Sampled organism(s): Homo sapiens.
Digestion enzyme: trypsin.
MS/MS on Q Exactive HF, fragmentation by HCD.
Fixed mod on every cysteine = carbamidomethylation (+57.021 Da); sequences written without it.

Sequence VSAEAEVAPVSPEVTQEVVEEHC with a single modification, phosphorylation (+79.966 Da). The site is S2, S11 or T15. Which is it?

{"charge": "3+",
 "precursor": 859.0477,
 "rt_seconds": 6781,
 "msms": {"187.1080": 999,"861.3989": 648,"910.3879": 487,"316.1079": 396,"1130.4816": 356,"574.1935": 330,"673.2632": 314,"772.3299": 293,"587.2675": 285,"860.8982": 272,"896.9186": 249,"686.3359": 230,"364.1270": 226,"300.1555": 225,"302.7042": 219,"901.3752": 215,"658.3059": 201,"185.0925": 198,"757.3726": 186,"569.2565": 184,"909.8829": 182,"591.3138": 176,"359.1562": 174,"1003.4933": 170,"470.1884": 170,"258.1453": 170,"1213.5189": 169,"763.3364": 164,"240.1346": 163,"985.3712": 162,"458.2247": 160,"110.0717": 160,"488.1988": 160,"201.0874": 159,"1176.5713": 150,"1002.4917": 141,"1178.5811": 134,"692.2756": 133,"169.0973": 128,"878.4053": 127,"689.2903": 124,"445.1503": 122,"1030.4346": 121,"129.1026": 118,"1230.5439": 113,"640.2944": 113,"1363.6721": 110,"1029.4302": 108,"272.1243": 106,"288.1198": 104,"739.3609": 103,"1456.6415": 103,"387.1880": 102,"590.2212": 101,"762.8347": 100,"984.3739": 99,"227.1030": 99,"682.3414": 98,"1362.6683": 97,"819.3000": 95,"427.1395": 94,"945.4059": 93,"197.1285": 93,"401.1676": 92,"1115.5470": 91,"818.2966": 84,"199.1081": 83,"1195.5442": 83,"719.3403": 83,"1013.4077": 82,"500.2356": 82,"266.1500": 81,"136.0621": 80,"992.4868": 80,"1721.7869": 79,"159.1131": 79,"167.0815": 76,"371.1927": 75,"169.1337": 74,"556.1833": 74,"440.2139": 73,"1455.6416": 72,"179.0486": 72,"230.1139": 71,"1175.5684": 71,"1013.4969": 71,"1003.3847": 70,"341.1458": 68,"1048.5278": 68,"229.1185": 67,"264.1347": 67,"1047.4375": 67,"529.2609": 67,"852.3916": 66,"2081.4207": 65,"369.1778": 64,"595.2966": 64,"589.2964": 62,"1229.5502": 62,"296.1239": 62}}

S11 bears the modification, and the peptide is VSAEAEVAPVS[Phospho]PEVTQEVVEEHC. The fragment evidence, y9 at 1130.4816 and y12 at 1455.6416, agrees with S11 but not with T15. The observation of b2 at 187.1080, b6 at 587.2675 and b7 at 686.3359 is consistent with S11 and inconsistent with S2.

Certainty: 0.99
Ion assignments: {"179.05": "y1", "316.11": "y2", "445.15": "y3", "574.19": "y4", "673.26": "y5", "772.33": "y6", "901.38": "y7", "1029.43": "y8", "1130.48": "y9", "1229.55": "y10", "1455.64": "y12", "909.88": "y15²⁺", "945.41": "y16²⁺", "187.11": "b2", "258.15": "b3", "387.19": "b4", "458.22": "b5", "587.27": "b6", "686.34": "b7", "757.37": "b8", "427.14": "y3-H2O", "556.18": "y4-H2O", "762.83": "y13-H3PO4²⁺", "860.90": "y15-H3PO4²⁺", "169.10": "b2-H2O", "240.13": "b3-H2O", "369.18": "b4-H2O", "440.21": "b5-H2O", "569.26": "b6-H2O", "739.36": "b8-H2O", "159.11": "a2", "169.13": "internal-PV-CO", "197.13": "internal-PV", "199.11": "internal-PE-CO", "201.09": "internal-AE", "227.10": "internal-PE", "229.12": "internal-EV", "230.11": "internal-TQ", "272.12": "internal-AEA", "288.12": "internal-SAE", "300.16": "internal-AEV", "341.15": "internal-TQE-H2O", "359.16": "internal-TQE", "364.13": "internal-PVS[Phospho]", "371.19": "internal-AEVA", "401.17": "internal-AEAE", "590.22": "internal-PVS[Phospho]PE", "689.29": "internal-PVS[Phospho]PEV", "110.07": "Imm-H", "763.34": "y13-H3PO4²⁺ iso1", "1030.43": "y8 iso1", "1456.64": "y12 iso1"}